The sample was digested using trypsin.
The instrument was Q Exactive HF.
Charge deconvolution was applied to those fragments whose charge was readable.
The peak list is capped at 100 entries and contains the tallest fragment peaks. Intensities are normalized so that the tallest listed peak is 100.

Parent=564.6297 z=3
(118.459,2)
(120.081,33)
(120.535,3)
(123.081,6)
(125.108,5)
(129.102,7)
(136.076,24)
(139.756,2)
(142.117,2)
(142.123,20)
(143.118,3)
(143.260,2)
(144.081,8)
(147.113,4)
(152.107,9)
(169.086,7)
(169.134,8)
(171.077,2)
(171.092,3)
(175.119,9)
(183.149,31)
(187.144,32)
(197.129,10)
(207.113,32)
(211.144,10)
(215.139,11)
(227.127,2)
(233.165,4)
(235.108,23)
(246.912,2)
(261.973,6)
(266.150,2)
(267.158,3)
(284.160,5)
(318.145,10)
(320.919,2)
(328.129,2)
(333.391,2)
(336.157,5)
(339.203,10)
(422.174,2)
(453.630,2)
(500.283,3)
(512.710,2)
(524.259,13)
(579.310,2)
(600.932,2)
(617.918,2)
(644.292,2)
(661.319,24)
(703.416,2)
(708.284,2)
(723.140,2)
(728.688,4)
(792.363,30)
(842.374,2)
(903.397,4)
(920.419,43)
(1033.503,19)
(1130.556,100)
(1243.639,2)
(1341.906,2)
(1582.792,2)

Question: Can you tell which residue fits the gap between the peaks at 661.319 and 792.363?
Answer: It works out to 131.044, which fits methionine (M) (residue mass 131.040).

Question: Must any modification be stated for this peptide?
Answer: Modifications to report: none.

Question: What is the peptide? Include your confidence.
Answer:
* LTSFLPIQMHWYR [0.99]

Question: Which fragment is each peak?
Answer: 120.081 (imm. F), 136.076 (imm. Y), 175.119 (y1), 183.149 (LP-CO internal), 187.144 (a2), 197.129 (b2-H2O), 207.113 (SF-CO internal), 211.144 (LP internal), 215.139 (b2), 235.108 (SF internal), 284.160 (b3-H2O), 318.145 (TSF-H2O internal), 336.157 (TSF internal), 339.203 (PIQ internal), 524.259 (y3), 644.292 (y4-NH3), 661.319 (y4), 792.363 (y5), 903.397 (y6-NH3), 920.419 (y6), 1033.503 (y7), 1130.556 (y8), 1243.639 (y9)

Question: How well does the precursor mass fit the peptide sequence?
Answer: The mass error is +1.1 ppm, as the calculated m/z is 564.6291.

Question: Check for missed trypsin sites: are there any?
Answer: No, none.

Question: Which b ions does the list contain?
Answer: b2.

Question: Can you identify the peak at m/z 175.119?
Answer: m/z 175.119 corresponds to y1, i.e. the last residue (R), charge 1+.